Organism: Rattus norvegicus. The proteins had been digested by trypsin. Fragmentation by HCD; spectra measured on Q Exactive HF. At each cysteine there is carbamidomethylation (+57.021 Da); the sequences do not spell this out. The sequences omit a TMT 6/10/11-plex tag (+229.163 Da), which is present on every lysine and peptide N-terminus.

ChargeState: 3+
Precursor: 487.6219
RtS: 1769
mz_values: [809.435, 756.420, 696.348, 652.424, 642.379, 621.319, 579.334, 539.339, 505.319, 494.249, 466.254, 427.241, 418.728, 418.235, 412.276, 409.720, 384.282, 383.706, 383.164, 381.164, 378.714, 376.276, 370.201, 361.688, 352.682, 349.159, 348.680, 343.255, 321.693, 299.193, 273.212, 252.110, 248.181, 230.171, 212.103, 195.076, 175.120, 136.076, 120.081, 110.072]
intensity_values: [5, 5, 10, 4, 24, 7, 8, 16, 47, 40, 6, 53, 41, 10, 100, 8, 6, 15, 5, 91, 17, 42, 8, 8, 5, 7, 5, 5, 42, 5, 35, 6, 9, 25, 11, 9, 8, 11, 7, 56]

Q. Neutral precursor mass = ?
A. Mass (neutral) 1459.844 Da, computed as (m/z − 1.00728) × 3.

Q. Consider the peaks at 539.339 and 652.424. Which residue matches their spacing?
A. The gap comes to 113.085. The residue that fits is leucine or isoleucine (L/I), residue mass 113.084.

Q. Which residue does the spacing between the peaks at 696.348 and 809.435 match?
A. The match is leucine or isoleucine (L/I): gap 113.087, residue mass 113.084.

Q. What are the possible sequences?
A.
  HEAELLYK (confidence 98%)

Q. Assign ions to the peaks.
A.
- y1, 376.276
- y2, 539.339
- y3, 652.424
- b4, 696.348
- b4^2+, 348.680
- b5, 809.435
- H immonium, 110.072
- Y immonium, 136.076
- cleaved tag, 230.171

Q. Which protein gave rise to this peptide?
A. E1A-binding protein p400 (Ep400, A0A0G2JU09), residues 1424 to 1431.